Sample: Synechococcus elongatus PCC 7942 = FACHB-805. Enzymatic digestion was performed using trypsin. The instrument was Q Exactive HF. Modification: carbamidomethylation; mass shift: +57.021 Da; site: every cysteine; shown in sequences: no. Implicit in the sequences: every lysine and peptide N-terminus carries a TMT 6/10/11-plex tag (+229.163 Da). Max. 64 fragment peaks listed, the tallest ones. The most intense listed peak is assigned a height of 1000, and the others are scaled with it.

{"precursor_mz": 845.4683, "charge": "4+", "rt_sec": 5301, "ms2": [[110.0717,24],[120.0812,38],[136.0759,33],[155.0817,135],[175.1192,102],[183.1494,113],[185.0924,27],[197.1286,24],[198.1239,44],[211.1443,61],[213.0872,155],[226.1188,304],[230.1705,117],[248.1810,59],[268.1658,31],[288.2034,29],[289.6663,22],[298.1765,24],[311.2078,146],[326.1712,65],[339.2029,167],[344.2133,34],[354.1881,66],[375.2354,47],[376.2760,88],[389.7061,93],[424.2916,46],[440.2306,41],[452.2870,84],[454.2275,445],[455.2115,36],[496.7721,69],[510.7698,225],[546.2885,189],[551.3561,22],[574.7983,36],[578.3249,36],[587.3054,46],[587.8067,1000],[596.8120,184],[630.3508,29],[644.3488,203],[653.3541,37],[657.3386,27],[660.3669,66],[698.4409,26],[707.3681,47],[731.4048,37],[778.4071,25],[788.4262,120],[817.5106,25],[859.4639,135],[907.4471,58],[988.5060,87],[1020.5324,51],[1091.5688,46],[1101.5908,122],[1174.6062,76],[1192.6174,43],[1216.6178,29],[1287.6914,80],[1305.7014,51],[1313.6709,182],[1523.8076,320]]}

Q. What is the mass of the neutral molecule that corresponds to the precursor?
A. It comes to 3377.844 Da, via (m/z − 1.00728) × 4.

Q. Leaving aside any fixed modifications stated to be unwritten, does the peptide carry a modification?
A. No, nothing to report.

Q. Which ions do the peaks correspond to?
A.
| m/z | ion |
|---|---|
| 175.1192 | y1 |
| 375.2354 | y3 |
| 660.3669 | y6 |
| 731.4048 | y7 |
| 788.4262 | y8 |
| 859.4639 | y9 |
| 988.5060 | y10 |
| 1101.5908 | y11 |
| 1216.6178 | y12 |
| 1313.6709 | y13 |
| 657.3386 | y13(2+) |
| 1523.8076 | y15 |
| 344.2133 | b1 |
| 578.3249 | b3 |
| 289.6663 | b3(2+) |
| 707.3681 | b4 |
| 354.1881 | b4(2+) |
| 778.4071 | b5 |
| 389.7061 | b5(2+) |
| 907.4471 | b6 |
| 454.2275 | b6(2+) |
| 1020.5324 | b7 |
| 510.7698 | b7(2+) |
| 1091.5688 | b8 |
| 546.2885 | b8(2+) |
| 1192.6174 | b9 |
| 596.8120 | b9(2+) |
| 1305.7014 | b10 |
| 653.3541 | b10(2+) |
| 1174.6062 | b9-18 |
| 587.8067 | b9-18(2+) |
| 1287.6914 | b10-18 |
| 644.3488 | b10-18(2+) |
| 155.0817 | PG internal |
| 183.1494 | IP-28 internal |
| 185.0924 | PD-28 internal |
| 197.1286 | VP internal |
| 211.1443 | IP internal |
| 213.0872 | PD internal |
| 226.1188 | PGA internal |
| 268.1658 | IPG internal |
| 326.1712 | LPD internal |
| 339.2029 | IPGA internal |
| 452.2870 | PGAIL internal |
| 455.2115 | PDIE internal |
| 551.3561 | PGAILV internal |
| 110.0717 | immonium H |
| 230.1705 | intact tag |

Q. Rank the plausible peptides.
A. NPHEAEIATIPGAILVPLPDIEAGAGVETVR
Reliability: very high, 99%

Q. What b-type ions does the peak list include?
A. b1, b3, b4, b5, b6, b7, b8, b9 and b10.